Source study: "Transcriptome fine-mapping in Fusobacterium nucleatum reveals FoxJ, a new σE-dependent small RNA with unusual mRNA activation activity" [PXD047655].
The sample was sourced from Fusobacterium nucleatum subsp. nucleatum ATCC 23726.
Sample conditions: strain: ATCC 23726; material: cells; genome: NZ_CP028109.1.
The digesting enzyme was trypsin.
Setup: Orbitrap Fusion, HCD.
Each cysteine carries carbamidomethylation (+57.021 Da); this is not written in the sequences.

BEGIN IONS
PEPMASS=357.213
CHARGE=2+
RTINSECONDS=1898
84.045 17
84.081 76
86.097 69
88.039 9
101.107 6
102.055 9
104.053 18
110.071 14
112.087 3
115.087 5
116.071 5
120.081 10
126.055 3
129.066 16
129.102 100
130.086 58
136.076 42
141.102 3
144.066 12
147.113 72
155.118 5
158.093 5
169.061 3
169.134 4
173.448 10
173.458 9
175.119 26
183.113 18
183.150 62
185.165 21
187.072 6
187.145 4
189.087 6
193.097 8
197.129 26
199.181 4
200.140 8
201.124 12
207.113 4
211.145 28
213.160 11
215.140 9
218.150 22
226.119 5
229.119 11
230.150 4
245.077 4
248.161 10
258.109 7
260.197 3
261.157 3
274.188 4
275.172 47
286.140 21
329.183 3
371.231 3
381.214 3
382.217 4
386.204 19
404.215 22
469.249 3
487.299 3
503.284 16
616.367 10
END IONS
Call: PLVEGAK
Estimated probability: 99%
Formula: C32H56N8O10; Monoisotopic mass: 712.4119 Da; Share of listed intensity explained: 70%; Bond coverage: 6 of 6; Protein match: Large ribosomal subunit protein bL21 (rplU, Q8REI5); Position in protein: 53-59; Neutral mass: 712.411 Da
Matched peaks: imm. E-H2O 84.045; imm. K-NH3 84.081; imm. L/I 86.097; imm. K 101.107; imm. E 102.055; internal-GA 129.066; y1-H2O+ 129.102; y1-NH3+ 130.086; y1+ 147.113; internal-EG-H2O 169.061; a2+ 183.150; internal-LV-CO 185.165; internal-EG 187.072; y2-H2O+ 200.140; y2-NH3+ 201.124; b2+ 211.145; internal-LV 213.160; y2+ 218.150; internal-VE 229.119; internal-EGA 258.109; y3+ 275.172; internal-VEG 286.140; y4-H2O+ 386.204; y4+ 404.215; y5+ 503.284; y6+ 616.367